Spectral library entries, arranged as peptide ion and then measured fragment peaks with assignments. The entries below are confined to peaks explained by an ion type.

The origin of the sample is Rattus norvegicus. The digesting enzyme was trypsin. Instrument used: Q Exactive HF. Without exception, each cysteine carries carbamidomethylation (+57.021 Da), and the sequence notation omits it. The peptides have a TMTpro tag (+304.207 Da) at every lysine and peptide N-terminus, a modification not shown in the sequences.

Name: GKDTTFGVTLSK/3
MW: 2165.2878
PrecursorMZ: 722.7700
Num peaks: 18
305.214 250 tag ion
451.320 420 y1
538.352 665 y2
651.436 376 y3
752.485 678 y4
908.571 511 y6
1010.613 158 b4
1055.644 210 y7
1111.661 369 b5
1230.734 203 a6
1257.739 160 y9
1258.729 399 b6
1315.750 999 b7
1386.825 312 a8
1414.819 750 b8
1497.854 454 b9-H2O
1515.866 561 b9
1628.952 162 b10
Match probability: 99%

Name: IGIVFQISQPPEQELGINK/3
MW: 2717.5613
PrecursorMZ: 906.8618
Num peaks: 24
120.081 246 imm F
226.119 91 int QP
276.134 107 int FQ
305.214 71 tag ion
418.298 126 b1
451.320 146 y1
475.320 72 b2
565.363 231 y2
581.257 117 int PPEQE
588.404 275 b3
678.447 68 y3
687.473 618 b4
694.340 72 int PPEQEL
735.469 268 y4
834.540 289 b5
848.553 117 y5
962.601 365 b6
1075.685 155 b7
1144.705 82 b8-H2O
1162.717 95 b8
1290.775 88 b9
1331.750 90 y9
1411.775 96 y10-NH3
1428.802 999 y10
Match probability: 99%

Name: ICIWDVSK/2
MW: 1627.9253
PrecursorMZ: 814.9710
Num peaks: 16
305.215 799 tag ion
390.304 466 a1
418.299 999 b1
451.320 992 y1
538.353 795 y2
578.330 813 b2
637.422 763 y3
663.419 350 a3
691.414 704 b3
752.448 532 y4
938.527 384 y5
939.531 428 y5 M+1
992.520 652 b5
1051.612 237 y6
1091.590 595 b6
1211.643 567 y7
Match probability: 99%